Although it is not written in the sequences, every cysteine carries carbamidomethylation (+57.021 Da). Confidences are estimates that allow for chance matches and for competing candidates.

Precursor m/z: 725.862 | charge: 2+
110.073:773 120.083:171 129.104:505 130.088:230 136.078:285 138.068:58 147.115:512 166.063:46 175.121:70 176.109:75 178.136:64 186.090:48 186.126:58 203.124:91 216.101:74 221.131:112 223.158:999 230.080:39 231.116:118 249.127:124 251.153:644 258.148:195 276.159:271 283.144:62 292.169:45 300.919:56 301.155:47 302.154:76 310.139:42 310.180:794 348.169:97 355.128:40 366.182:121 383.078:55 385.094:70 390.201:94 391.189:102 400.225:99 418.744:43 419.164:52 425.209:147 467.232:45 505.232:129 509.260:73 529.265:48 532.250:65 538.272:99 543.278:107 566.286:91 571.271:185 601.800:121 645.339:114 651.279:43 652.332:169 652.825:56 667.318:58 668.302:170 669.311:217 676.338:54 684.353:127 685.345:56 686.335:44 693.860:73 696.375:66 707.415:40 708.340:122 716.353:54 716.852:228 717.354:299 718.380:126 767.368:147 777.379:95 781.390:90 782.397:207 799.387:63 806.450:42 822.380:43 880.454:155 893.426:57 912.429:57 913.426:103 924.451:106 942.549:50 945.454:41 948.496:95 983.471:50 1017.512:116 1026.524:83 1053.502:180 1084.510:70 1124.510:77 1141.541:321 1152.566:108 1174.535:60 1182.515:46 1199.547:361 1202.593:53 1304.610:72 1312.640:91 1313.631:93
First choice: FTANHIDNIDYK, almost certain, 99%
Mods: none; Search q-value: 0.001; Protein match: Small ribosomal subunit protein bS18 (rpsR, A0AAW9K6A3); Measured neutral mass: 1449.709 Da; Peptide ends: one end was not made by the enzyme
Assigned peaks: 147.115: y1 | 310.180: y2 | 425.209: y3 | 652.332: y5 | 767.368: y6 | 880.454: y7 | 1017.512: y8 | 509.260: y8^2 | 566.286: y9^2 | 1202.593: y10 | 601.800: y10^2 | 249.127: b2 | 571.271: b5 | 684.353: b6 | 799.387: b7 | 913.426: b8 | 1026.524: b9 | 1141.541: b10 | 1304.610: b11 | 129.104: y1-H2O | 130.088: y1-NH3 | 231.116: b2-H2O | 302.154: b3-H2O | 391.189: b7-H2O^2 | 1124.510: b10-NH3 | 221.131: a2 | 292.169: a3 | 543.278: a5 | 716.852: precursor-H2O^2 | 717.354: precursor-NH3^2 | 186.090: internal-AN | 223.158: internal-HI-CO | 230.080: internal-DN | 251.153: internal-HI | 366.182: internal-HID | 110.073: Imm-H | 120.083: Imm-F | 136.078: Imm-Y

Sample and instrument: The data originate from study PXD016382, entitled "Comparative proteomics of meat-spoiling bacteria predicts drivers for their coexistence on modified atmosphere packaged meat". Sample details: material: bacterial cells; medium: meat simulation medium; time: exponential growth phase. The digest was prepared with trypsin. Which instrument and fragmentation? Q Exactive HF-X and HCD.